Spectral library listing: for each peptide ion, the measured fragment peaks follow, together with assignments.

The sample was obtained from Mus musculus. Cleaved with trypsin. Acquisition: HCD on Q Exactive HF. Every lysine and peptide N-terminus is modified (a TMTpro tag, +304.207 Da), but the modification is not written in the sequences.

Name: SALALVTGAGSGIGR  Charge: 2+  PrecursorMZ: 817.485
175.119 | 0.165 <y1>
230.171 | 0.134
233.180 | 0.049
305.215 | 0.071 <whole tag>
392.247 | 0.226 <b1>
402.247 | 0.056 <y4>
463.285 | 0.268 <b2>
489.278 | 0.055 <y5>
500.313 | 0.088
546.301 | 0.071 <y6>
548.375 | 0.087 <a3>
576.370 | 0.262 <b3>
617.339 | 0.056 <y7>
647.407 | 0.441 <b4>
674.360 | 0.156 <y8>
760.492 | 0.374 <b5>
775.408 | 0.263 <y9>
808.479 | 0.076 <precursor-H2O^2>
859.561 | 0.171 <b6>
874.477 | 0.249 <y10>
960.608 | 0.056 <b7>
987.561 | 0.266 <y11>
1058.599 | 0.338 <y12>
1171.683 | 0.169 <y13>
1242.720 | 0.222 <y14>
1329.753 | 0.144
1401.787 | 0.060
1404.798 | 0.176
1455.803 | 0.099
1458.814 | 0.058
1459.818 | 0.088
1460.823 | 0.095
1461.821 | 0.148
1471.827 | 0.186
1472.824 | 0.711
1476.834 | 0.595
1477.837 | 0.732
1478.841 | 1.000
1505.835 | 0.050
1506.839 | 0.052
How sure: 99%

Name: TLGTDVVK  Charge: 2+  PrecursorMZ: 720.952
175.119 | 0.115
230.171 | 0.475
232.177 | 0.088
233.181 | 0.129
248.194 | 0.065
305.215 | 0.338 <whole tag>
362.236 | 0.118
378.268 | 0.116 <a1>
388.288 | 0.124
406.263 | 0.531 <b1>
451.321 | 0.981 <y1>
491.353 | 0.111 <a2>
519.347 | 0.219 <b2>
535.307 | 0.085
550.390 | 0.422 <y2>
564.405 | 0.139
576.369 | 0.145 <b3>
649.459 | 0.399 <y3>
677.418 | 0.137 <b4>
703.481 | 0.141
764.486 | 0.098 <y4>
774.434 | 0.077 <b5-H2O>
792.445 | 1.000 <b5>
793.513 | 0.067
877.498 | 0.117
891.514 | 0.491 <b6>
922.556 | 0.270 <y6>
962.586 | 0.080 <a7>
990.582 | 0.410 <b7>
1008.591 | 0.070
1035.640 | 0.188 <y7>
1136.689 | 0.123
1211.732 | 0.126
1267.763 | 0.068
1268.763 | 0.106
1278.772 | 0.114
1279.761 | 0.264
1280.758 | 0.345
1283.770 | 0.357
1284.773 | 0.520
How sure: 99%

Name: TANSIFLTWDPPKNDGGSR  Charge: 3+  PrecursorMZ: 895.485
120.081 | 0.103 <immonium F>
159.092 | 0.056 <immonium W>
175.120 | 0.034 <y1>
230.171 | 0.028
330.686 | 0.028
339.692 | 0.025
376.195 | 0.354 <y4>
387.229 | 0.031
406.263 | 0.070 <b1>
477.300 | 0.042 <b2>
567.814 | 0.065 <y8^2>
591.345 | 0.078 <b3>
607.337 | 0.061 <y9-H2O^2>
607.828 | 0.058 <y9-NH3^2>
615.840 | 0.077
616.342 | 1.000 <y9^2>
650.382 | 0.030 <a4>
660.367 | 0.064 <b4-H2O>
678.377 | 0.215 <b4>
763.467 | 0.066 <a5>
773.452 | 0.044 <b5-H2O>
791.462 | 0.267 <b5>
856.489 | 0.128 <int. PPKND>
910.535 | 0.032 <a6>
938.531 | 0.234 <b6>
1051.615 | 0.099 <b7>
1053.515 | 0.048
1069.543 | 0.038
1070.539 | 0.206
1071.539 | 0.225
1074.546 | 0.053
1075.550 | 0.054
1076.557 | 0.071
1134.616 | 0.045 <y8>
1152.663 | 0.044 <b8>
1213.665 | 0.039 <y9-H2O>
1214.649 | 0.061 <y9-NH3>
1230.674 | 0.045
1231.676 | 0.517 <y9>
1453.769 | 0.140 <b10>
How sure: 99%

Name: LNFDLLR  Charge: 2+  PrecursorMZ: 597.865
112.088 | 0.053 <immonium R-NH3>
116.071 | 0.062
120.081 | 0.098 <immonium F>
156.114 | 0.047
158.093 | 0.125 <y1-NH3>
175.120 | 0.829 <y1>
199.181 | 0.070 <int. LL-CO>
227.176 | 0.055 <int. LL>
230.171 | 0.065
262.119 | 0.096 <int. NF>
271.177 | 0.134 <y2-NH3>
288.204 | 0.076 <y2>
305.215 | 0.065 <whole tag>
377.147 | 0.115 <int. NFD>
384.262 | 0.057 <y3-NH3>
390.304 | 0.078 <a1>
401.288 | 1.000 <y3>
418.299 | 0.151 <b1>
490.231 | 0.066 <int. NFDL>
499.289 | 0.063 <y4-NH3>
516.316 | 0.053 <y4>
532.343 | 0.190 <b2>
663.385 | 0.048 <y5>
679.412 | 0.065 <b3>
760.402 | 0.095 <y6-NH3>
777.430 | 0.086 <y6>
794.440 | 0.679 <b4>
907.525 | 0.162 <b5>
965.558 | 0.092
1016.558 | 0.076
1020.566 | 0.091
1021.572 | 0.099
1022.577 | 0.156
1032.588 | 0.083
1033.585 | 0.339
1034.584 | 0.420
1037.595 | 0.504
1038.598 | 0.658
1039.602 | 0.787
1066.593 | 0.047
How sure: 99%

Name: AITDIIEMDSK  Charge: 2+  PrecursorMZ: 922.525
110.072 | 0.050
136.076 | 0.053
175.120 | 0.045
185.093 | 0.050
230.171 | 0.350
233.181 | 0.065
305.214 | 0.255 <whole tag>
348.157 | 0.126
348.257 | 0.133 <a1>
356.276 | 0.093
356.289 | 0.042
376.252 | 0.661 <b1>
434.258 | 0.043
451.321 | 0.391 <y1>
461.342 | 0.130 <a2>
489.337 | 0.497 <b2>
490.298 | 0.137
538.354 | 0.675 <y2>
564.407 | 0.046
590.385 | 0.152 <b3>
653.381 | 0.153 <y3>
704.412 | 0.061
705.413 | 1.000 <b4>
784.422 | 0.248 <y4>
818.497 | 0.373 <b5>
913.463 | 0.222 <y5>
931.580 | 0.217 <b6>
1026.549 | 0.255 <y6>
1060.625 | 0.354 <b7>
1139.633 | 0.052 <y7>
1254.655 | 0.061 <y8>
1306.695 | 0.196 <b9>
1355.703 | 0.117 <y9>
1393.724 | 0.051 <b10>
1425.131 | 0.122
1468.790 | 0.066 <y10>
1614.870 | 0.046
1682.903 | 0.066
1686.907 | 0.179
1688.915 | 0.229
How sure: 99%